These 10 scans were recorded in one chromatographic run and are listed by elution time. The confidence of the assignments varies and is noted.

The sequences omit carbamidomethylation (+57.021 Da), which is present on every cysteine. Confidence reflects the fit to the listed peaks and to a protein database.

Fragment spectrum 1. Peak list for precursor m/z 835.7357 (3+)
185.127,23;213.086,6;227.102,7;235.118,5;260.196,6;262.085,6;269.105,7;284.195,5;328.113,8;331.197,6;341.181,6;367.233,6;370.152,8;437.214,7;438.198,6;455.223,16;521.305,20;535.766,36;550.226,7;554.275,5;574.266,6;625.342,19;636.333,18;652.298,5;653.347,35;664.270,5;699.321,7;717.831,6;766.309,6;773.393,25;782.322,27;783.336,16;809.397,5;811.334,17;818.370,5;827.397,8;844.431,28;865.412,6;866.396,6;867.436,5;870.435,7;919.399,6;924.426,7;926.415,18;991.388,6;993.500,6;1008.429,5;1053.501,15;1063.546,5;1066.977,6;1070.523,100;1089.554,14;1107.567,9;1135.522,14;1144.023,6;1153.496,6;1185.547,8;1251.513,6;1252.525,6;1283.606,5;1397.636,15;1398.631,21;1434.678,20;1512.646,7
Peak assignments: y2 at 260.196; y4 at 521.305; y5 at 636.333; y6 at 773.393; y7 at 844.431; y9 at 1070.523; y9 2+ at 535.766; y10 at 1185.547; y12 at 1397.636; y12 2+ at 699.321; y16 2+ at 926.415; b2 at 185.127; b3 at 284.195; b6 at 653.347; b8 at 865.412; b9 at 993.500; b10 at 1107.567; b10 2+ at 554.275; b13 at 1434.678; b13 2+ at 717.831; b16 2+ at 866.396; y7-NH3 at 827.397; y9-NH3 at 1053.501; b4-H2O at 367.233; b10-H2O at 1089.554; a6 at 625.342; int(PD) at 213.086; int(PE) at 227.102; int(HP) at 235.118; int(MH) at 269.105; int(PDD) at 328.113; int(PDK) at 341.181; int(TMH) at 370.152; int(PDKN) at 455.223; int(PEAHD) at 550.226; int(PEAHDN) at 664.270; y12 13C at 1398.631
Peptide matches:
1. LAVTMHPDKNPDDPEAHDNFLK isolated at M+1 (confidence 99%)
Chemical formula: C109H166N30O36S
Explained intensity: 73%
Residues the ladder does not order: L1-A2, T4-H6, P7-D8, P11-D12, P14-E15, N19-F20, L21-K22

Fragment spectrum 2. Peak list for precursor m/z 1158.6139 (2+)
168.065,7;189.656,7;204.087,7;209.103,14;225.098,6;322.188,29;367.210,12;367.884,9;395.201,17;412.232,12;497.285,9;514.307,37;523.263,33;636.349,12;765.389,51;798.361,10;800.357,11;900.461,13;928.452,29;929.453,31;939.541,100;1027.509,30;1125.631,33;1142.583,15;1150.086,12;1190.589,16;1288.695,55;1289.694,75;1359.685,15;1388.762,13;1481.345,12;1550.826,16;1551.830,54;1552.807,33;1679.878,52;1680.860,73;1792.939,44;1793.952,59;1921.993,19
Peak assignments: y4 at 514.307; y9 at 939.541; y11 at 1125.631; y12 at 1288.695; y14 at 1550.826; y15 at 1679.878; y16 at 1792.939; b4 at 395.201; b5 at 523.263; b6 at 636.349; b7 at 765.389; b8 at 928.452; b9 at 1027.509; b10 at 1190.589; y4-NH3 at 497.285; a4 at 367.210; a8 at 900.461; int(SH) at 225.098; b8 13C at 929.453; y12 13C at 1289.694; y14 13C at 1551.830; y16 13C at 1793.952
Peptide matches:
1. AVSHQLEYVYSVPSAAVPNRK isolated at M+1 (confidence 90%)
Chemical formula: C104H163N29O31
Explained intensity: 72%
Residues the ladder does not order: A1-H4, S11-V12, P13-V17, P18-K21

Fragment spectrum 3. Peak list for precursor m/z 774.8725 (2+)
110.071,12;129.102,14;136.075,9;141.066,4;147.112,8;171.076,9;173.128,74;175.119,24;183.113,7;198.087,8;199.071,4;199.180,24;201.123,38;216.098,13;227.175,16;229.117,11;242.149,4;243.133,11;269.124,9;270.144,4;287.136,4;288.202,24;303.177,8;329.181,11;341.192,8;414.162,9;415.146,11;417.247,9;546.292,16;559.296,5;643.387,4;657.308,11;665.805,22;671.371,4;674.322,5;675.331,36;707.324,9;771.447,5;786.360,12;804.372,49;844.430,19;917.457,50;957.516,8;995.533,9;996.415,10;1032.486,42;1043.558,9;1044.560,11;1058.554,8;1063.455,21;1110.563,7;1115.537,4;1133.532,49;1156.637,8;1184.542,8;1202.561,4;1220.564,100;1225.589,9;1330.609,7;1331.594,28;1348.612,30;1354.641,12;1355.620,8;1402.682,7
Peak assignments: y1 at 147.112; y3 at 341.192; y5 at 559.296; y6 at 674.322; y8 at 844.430; y9 at 957.516; y10 at 1058.554; b2 at 229.117; y1-H2O at 129.102; a2 at 201.123; imm. H at 110.071; y6 13C at 675.331
Peptide matches:
1. VETCTIAVDFAHGK isolated at M+1 (confidence 80%)

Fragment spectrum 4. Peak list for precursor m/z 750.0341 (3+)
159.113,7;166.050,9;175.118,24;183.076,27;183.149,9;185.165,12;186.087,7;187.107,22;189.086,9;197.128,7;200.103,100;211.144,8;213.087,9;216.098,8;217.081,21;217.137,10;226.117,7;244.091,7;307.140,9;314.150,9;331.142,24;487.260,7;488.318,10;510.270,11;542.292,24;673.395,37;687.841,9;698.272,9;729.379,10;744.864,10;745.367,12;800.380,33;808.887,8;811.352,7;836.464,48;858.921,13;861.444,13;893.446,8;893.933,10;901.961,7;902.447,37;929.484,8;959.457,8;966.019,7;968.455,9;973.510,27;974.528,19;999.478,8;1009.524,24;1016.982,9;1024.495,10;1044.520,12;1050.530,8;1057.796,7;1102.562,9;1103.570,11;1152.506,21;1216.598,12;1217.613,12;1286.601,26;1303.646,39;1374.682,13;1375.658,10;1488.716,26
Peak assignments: y1 at 175.118; y4 at 488.318; y6 at 673.395; y7 at 836.464; y8 at 973.510; y8 2+ at 487.260; y9 at 1102.562; y10 at 1216.598; y11 at 1303.646; y12 at 1374.682; y12 2+ at 687.841; y13 at 1488.716; y13 2+ at 744.864; y15 2+ at 858.921; y16 2+ at 902.447; y18 2+ at 1024.495; b2 at 200.103; b3 at 331.142; y11-NH3 at 1286.601; y14-H2O 2+ at 800.380; y16-H2O 2+ at 893.446; y16-NH3 2+ at 893.933; b2-NH3 at 183.076; int(SV-CO) at 159.113; int(NA) at 186.087; int(SV) at 187.107; int(QS) at 216.098; int(Q[Deamidated]N) at 244.091; y13 2+ 13C at 745.367; y9 13C at 1103.570
Peptide matches:
1. AQMLSVQ[Deamidated]NASNEHYGQSLLR isolated at M+1 (confidence 90%)
Chemical formula: C94H151N29O33S
Explained intensity: 63%
Residues the ladder does not order: A1-Q2, V6-Q7, G15-Q16, S17-L19

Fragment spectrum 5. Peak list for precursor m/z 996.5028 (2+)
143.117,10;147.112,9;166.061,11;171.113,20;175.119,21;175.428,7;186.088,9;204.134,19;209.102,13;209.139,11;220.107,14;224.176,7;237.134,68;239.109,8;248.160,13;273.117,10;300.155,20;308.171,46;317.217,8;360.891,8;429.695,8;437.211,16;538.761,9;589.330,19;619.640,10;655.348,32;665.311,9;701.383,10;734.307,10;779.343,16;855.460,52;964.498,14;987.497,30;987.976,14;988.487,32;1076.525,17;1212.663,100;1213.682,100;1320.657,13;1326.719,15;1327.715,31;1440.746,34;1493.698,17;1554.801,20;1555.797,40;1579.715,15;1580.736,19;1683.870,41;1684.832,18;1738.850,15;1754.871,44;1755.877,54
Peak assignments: y1 at 175.119; y5 at 655.348; y7 at 855.460; y10 at 1212.663; y11 at 1326.719; y12 at 1440.746; y13 at 1554.801; y14 at 1683.870; y15 at 1754.871; b2 at 237.134; b3 at 308.171; b4 at 437.211; b6 at 665.311; b7 at 779.343; b8-H2O 2+ at 429.695; a2 at 209.139; prec-NH3 2+ at 987.497; int(HA) at 209.102; y11 13C at 1327.715; y13 13C at 1555.797; y15 13C at 1755.877
Peptide matches:
1. VHAENNNPFLTVTHLER isolated at M+1 (confidence 85%)
Chemical formula: C87H135N27O27
Explained intensity: 58%
Residues the ladder does not order: V1-H2, P8-L10, T11-V12, T13-E16

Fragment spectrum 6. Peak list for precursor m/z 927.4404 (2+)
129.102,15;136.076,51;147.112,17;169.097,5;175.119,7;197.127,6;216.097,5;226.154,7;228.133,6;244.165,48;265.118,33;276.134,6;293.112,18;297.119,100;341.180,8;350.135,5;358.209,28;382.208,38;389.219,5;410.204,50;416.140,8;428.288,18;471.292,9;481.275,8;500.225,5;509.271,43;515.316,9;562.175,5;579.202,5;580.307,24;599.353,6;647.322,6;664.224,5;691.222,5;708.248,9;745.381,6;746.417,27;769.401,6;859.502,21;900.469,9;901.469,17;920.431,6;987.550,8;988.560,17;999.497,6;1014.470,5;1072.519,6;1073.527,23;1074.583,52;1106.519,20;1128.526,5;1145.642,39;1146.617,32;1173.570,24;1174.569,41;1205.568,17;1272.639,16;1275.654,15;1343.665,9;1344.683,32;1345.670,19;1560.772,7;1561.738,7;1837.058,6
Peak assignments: y1 at 147.112; y2 at 244.165; y3 at 358.209; y4 at 471.292; y5 at 599.353; y6 at 746.417; y7 at 859.502; y8 at 987.550; y9 at 1074.583; y10 at 1145.642; y14 at 1560.772; b2 at 293.112; b3 at 350.135; b5 at 579.202; b6 at 708.248; y1-H2O at 129.102; y2-H2O at 226.154; y3-NH3 at 341.180; b5-NH3 at 562.175; b6-NH3 at 691.222; a2 at 265.118; int(QIF) at 389.219; int(EGDN) at 416.140; imm. Y at 136.076; y8 13C at 988.560
Peptide matches:
1. YEGDNEASQIFQLNPK isolated at M+1 (confidence 99%)
Chemical formula: C81H121N21O29
Explained intensity: 40%
Residues the ladder does not order: Y1-E2, D4-N5

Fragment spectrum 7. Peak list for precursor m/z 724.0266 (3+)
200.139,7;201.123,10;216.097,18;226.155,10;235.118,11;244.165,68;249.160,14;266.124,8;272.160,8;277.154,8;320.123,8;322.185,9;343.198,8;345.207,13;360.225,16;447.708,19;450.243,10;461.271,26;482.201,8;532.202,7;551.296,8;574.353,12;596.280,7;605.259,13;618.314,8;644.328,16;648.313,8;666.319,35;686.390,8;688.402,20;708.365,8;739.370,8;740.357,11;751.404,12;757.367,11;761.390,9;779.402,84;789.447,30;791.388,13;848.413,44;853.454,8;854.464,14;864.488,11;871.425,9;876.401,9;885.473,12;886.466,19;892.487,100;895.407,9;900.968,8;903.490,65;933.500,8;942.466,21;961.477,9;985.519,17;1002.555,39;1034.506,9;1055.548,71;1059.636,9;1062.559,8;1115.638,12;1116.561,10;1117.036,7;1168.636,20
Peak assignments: y2 at 244.165; y6 at 644.328; y7 at 791.388; y8 at 848.413; b2 at 235.118; b8 2+ at 447.708; y2-H2O at 226.155; y17-NH3 2+ at 895.407; b3-H2O at 345.207; b8-H2O at 876.401; b11-NH3 2+ at 596.280
Peptide matches:
1. HPKPDFGDLSNLGFGDLDPK isolated at M+1 (confidence 90%)
Chemical formula: C98H145N25O31
Explained intensity: 19%
Residues the ladder does not order: H1-P2, K3-D8, L9-L12, G15-D18, P19-K20

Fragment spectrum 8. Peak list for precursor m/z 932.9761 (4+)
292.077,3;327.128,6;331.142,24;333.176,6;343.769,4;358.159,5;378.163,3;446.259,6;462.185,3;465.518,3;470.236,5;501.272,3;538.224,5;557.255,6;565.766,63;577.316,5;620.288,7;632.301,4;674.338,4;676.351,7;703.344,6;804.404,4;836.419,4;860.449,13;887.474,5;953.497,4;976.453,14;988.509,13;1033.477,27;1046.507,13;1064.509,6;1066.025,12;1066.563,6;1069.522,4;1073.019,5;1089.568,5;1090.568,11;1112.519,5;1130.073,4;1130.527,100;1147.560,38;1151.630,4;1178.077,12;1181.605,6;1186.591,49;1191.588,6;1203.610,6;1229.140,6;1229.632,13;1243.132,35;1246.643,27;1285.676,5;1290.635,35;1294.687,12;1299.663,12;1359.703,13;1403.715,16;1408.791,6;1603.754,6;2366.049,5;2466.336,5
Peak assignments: y3 at 333.176; y4 at 446.259; y6 at 676.351; y7 at 804.404; y9 at 976.453; y10 at 1033.477; y11 at 1130.527; y11 2+ at 565.766; b4 at 470.236; b21 2+ at 1186.591; b22 2+ at 1243.132; b23 2+ at 1299.663; y11-H2O at 1112.519; y11-NH3 2+ at 557.255; y23-H2O 2+ at 1203.610; b21-NH3 2+ at 1178.077; int(PGGD) at 327.128; int(DLE) at 358.159
Peptide matches:
1. NLNQSEYDKVLDGTALRPDLEILPGGDQTEIGEK isolated at M+1 (confidence 90%)
Chemical formula: C160H259N43O59
Explained intensity: 49%
Residues the ladder does not order: N1-Q4, S5-E21, G26-D27, T29-E30, G32-K34

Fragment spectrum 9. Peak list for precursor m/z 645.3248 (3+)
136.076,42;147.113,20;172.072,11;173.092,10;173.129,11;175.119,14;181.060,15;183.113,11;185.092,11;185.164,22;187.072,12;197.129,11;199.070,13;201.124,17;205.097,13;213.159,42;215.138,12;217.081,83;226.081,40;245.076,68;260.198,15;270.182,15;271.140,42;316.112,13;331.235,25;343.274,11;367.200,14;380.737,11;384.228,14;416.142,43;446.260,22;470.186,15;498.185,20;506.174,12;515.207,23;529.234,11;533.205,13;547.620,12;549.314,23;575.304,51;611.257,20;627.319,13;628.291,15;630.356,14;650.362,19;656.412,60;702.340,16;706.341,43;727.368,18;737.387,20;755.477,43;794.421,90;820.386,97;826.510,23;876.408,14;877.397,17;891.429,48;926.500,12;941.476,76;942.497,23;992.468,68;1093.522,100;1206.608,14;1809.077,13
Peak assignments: y1 at 147.113; y2 at 260.198; y3 at 331.235; y4 at 446.260; y5 at 575.304; y6 at 706.341; y7 at 820.386; y8 at 891.429; y9 at 992.468; y10 at 1093.522; y11 at 1206.608; b2 at 245.076; b4 at 416.142; b5 at 515.207; b6 at 628.291; b7 at 727.368; b5-NH3 at 498.185; b6-NH3 at 611.257; a2 at 217.081; int(NG) at 172.072; int(TA) at 173.092; int(VL-CO) at 185.164; int(DA) at 187.072; int(LT-H2O) at 197.129; int(VL) at 213.159; int(LT) at 215.138; int(GVL) at 270.182; int(NGV) at 271.140; int(EDA) at 316.112
Peptide matches:
1. DENGVLVLTTANMEDALK isolated at M+1 (confidence 99%)
Chemical formula: C81H137N21O31S
Explained intensity: 56%
Residues the ladder does not order: D1-E2, N3-G4

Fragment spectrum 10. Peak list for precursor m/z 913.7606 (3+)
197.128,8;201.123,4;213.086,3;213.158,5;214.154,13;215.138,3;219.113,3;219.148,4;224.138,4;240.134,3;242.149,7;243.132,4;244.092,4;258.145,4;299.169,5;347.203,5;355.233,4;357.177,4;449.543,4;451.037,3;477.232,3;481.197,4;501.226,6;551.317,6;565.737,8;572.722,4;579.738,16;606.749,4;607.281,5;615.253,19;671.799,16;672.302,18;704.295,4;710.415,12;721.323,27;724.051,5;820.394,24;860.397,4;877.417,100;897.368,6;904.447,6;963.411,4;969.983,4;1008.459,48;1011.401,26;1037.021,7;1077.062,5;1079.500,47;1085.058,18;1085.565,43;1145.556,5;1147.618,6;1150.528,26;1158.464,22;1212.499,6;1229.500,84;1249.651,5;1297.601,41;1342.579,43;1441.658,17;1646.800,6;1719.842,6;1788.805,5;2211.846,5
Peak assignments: y3 at 347.203; y5 at 607.281; y6 at 721.323; y7 at 820.394; y8 at 877.417; y9 at 1008.459; y10 at 1079.500; y11 at 1150.528; y12 at 1297.601; b8 at 897.368; b9 at 1011.401; b10 at 1158.464; b10 2+ at 579.738; b11 at 1229.500; b11 2+ at 615.253; b12 at 1342.579; b12 2+ at 671.799; b13 at 1441.658; y6-NH3 at 704.295; y8-NH3 at 860.397; b11-NH3 at 1212.499; b11-NH3 2+ at 606.749; int(VL) at 213.158; int(FA) at 219.113; b12 2+ 13C at 672.302
Peptide matches:
1. SVLDDHDDNFAIVFAAMGVNMETAR isolated at M+1 (confidence 98%)
Chemical formula: C117H180N32O40S2
Explained intensity: 71%
Residues the ladder does not order: S1-D8, M21-E22, T23-R25

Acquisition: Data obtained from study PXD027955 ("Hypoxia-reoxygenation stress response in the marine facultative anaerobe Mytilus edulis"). Organism of origin: Mytilus edulis. enzyme=trypsin. Run on Q Exactive.